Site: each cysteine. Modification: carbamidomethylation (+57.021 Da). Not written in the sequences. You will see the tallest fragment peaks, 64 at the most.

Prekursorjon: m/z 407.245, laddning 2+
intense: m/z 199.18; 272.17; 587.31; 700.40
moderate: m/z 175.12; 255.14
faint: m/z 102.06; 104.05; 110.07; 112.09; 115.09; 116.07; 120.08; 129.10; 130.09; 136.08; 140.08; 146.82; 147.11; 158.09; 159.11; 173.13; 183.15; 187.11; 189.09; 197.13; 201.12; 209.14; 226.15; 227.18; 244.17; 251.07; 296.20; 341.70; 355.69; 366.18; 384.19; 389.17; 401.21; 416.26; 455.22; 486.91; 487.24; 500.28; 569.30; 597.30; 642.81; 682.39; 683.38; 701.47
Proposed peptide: ILSVEPR
Estimated probability: 50%
Alternatives: LISVEPR 50%
Observed mass: 812.475 Da
Labelled peaks, taking the likeliest candidate: 102.06 [immonium E] | 112.09 [immonium R-NH3] | 158.09 [y1-NH3] | 159.11 [internal SV-CO] | 173.13 [internal LS-CO] | 175.12 [y1] | 187.11 [internal SV] | 199.18 [a2] | 201.12 [internal LS] | 227.18 [b2] | 255.14 [y2-NH3] | 272.17 [y2] | 296.20 [b3-H2O] | 341.70 [y6-H2O²⁺] | 384.19 [y3-NH3] | 401.21 [y3] | 500.28 [y4] | 569.30 [y5-H2O] | 587.31 [y5] | 682.39 [y6-H2O] | 700.40 [y6]

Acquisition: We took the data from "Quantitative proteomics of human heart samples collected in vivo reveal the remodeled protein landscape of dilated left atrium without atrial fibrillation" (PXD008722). Sample origin: Homo sapiens. The sample: material: right atrium biopsy; clinical group: mitral valve regurgitation; fraction: 11. Cleavage enzyme: trypsin. Measured on Q Exactive (HCD).